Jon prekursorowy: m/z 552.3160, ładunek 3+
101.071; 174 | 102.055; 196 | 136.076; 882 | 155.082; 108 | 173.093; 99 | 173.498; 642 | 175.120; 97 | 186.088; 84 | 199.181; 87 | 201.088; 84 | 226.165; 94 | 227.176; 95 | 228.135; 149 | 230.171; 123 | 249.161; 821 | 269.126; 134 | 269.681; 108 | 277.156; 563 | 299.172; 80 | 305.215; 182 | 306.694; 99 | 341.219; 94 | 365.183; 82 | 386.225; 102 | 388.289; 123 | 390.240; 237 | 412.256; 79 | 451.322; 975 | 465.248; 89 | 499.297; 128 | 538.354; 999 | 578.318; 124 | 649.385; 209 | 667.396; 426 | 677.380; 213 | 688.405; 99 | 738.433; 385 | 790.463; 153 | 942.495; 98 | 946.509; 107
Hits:
- YLILNATQAESK[+304.2071] - secure, 99%
Monoisotopic mass: 1653.9262 Da
Matched intensity: 76%
Protein: 14-3-3 protein beta/alpha (Ywhab, Q9CQV8)
Precursor neutral mass: 1653.926 Da
Interpreted peaks: [(101.071, "Imm-Q"), (102.055, "Imm-E"), (136.076, "Imm-Y"), (155.082, "int(AT-H2O)"), (173.093, "int(AT)"), (186.088, "int(NA)"), (199.181, "int(LI-CO)"), (201.088, "int(AE)"), (226.165, "y1^2+"), (227.176, "int(LI)"), (228.135, "int(LN)"), (249.161, "a2"), (269.681, "y2^2+"), (277.156, "b2"), (299.172, "int(LNA)"), (305.215, "whole tag"), (341.219, "int(ILN)"), (390.240, "b3"), (412.256, "int(ILNA)"), (451.322, "y1"), (538.354, "y2"), (649.385, "y3-H2O"), (667.396, "y3"), (688.405, "b6"), (738.433, "y4")]

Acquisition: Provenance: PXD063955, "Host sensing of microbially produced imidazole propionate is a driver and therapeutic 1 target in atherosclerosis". Sample organism: Mus musculus. The digestion used trypsin. These are HCD spectra acquired on Orbitrap Fusion.